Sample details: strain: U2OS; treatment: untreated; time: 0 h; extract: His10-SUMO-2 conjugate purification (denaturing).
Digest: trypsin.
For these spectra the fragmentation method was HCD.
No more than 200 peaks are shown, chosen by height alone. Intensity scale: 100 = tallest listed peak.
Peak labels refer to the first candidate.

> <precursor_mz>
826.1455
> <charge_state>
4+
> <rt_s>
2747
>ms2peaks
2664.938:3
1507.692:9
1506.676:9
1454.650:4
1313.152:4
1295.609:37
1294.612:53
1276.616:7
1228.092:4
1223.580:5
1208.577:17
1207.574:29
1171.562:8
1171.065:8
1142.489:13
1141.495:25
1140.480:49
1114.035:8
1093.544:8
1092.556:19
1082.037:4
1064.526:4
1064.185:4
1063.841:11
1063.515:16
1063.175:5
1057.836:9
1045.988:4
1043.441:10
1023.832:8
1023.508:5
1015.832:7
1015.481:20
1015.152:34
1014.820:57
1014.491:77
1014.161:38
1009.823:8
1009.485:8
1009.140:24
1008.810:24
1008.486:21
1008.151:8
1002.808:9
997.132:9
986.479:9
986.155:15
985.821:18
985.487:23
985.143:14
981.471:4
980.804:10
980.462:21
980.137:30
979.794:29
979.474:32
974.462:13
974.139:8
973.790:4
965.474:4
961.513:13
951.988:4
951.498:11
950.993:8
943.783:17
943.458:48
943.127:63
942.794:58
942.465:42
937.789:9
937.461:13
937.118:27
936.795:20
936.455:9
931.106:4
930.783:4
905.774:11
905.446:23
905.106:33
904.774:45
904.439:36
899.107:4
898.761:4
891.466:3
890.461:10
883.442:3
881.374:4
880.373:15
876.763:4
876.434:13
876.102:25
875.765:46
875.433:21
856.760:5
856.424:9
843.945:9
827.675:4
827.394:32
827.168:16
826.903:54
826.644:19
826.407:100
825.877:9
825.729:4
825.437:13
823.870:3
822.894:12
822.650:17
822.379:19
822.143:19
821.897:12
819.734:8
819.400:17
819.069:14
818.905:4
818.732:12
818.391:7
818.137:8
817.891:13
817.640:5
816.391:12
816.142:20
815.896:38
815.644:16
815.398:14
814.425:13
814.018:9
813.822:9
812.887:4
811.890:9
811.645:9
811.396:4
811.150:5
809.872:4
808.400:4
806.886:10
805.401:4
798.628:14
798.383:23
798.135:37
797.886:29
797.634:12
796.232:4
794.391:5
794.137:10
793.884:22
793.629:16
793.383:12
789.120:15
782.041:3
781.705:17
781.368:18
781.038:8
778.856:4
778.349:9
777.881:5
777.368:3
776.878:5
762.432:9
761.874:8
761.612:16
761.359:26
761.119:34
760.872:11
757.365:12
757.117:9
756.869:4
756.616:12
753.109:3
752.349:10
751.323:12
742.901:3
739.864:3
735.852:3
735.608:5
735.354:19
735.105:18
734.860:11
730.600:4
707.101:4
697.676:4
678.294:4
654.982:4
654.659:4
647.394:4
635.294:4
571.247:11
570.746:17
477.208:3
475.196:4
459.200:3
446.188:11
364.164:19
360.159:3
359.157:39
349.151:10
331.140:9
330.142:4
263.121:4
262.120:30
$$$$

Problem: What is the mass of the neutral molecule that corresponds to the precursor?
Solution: 3300.553 Da, i.e. (m/z − 1.00728) × 4.

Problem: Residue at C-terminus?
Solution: That is lysine (K).

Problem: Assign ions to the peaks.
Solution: 364.164: y3 +C(cam)GK, 751.323: y6 +C(cam)VQ, 880.373: y7 +E, 1043.441: y8 +Y, 1140.480: y9 +P, 570.746: y9^2, 1454.650: y12 +GEK, 778.349: y13^2 +T, 654.659: y16^3 +RIH, 1114.035: y18^2 +HQ, 1171.065: y19^2 +N, 781.038: y19^3, 818.732: y20^3 +I, 856.424: y21^3 +L, 875.433: y22^3 +G, 942.465: y24^3 +NS, 985.143: y25^3 +Q, 1014.161: y26^3 +S, 760.872: y26^4, 1063.175: y27^3 +F, 797.634: y27^4, 262.120: b2 +(carb)-AF, 349.151: b3 +S, 477.208: b4 +Q, 678.294: b6 +NS, 805.401: b14^2, 904.439: b23^3, 475.196: y4-NH3, 331.140: b3-H2O, 459.200: b4-H2O, 739.864: b13-H2O^2, 1008.486: b18-H2O^2, 821.897: precursor-NH3^4, 330.142: internal SQN, 263.121: b2 M+1, 571.247: y9^2 M+1, 761.119: y26^4 M+1, 778.856: y13^2 M+1, 781.368: y19^3 M+1, 781.705: y19^3 M+2, 782.041: y19^3 M+3, 797.886: y27^4 M+1, 798.135: y27^4 M+2, 798.383: y27^4 M+3, 819.069: y20^3 M+1, 819.400: y20^3 M+2, 819.734: y20^3 M+3, 822.143: precursor-NH3^4 M+1, 856.760: y21^3 M+1, 875.765: y22^3 M+1, 876.102: y22^3 M+2, 876.434: y22^3 M+3, 881.374: y7 M+1, 904.774: b23^3 M+1, 905.106: b23^3 M+2, 905.446: b23^3 M+3, 942.794: y24^3 M+1, 943.127: y24^3 M+2, 943.458: y24^3 M+3, 985.487: y25^3 M+1, 985.821: y25^3 M+2, 986.155: y25^3 M+3, 1014.491: y26^3 M+1, 1014.820: y26^3 M+2, 1015.152: y26^3 M+3, 1063.515: y27^3 M+1, 1063.841: y27^3 M+2, 1171.562: y19^2 M+1

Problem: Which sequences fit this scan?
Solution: (carb)-AFSQNSGLINHQRIHTGEKPYEC(cam)VQC(cam)GK (99%)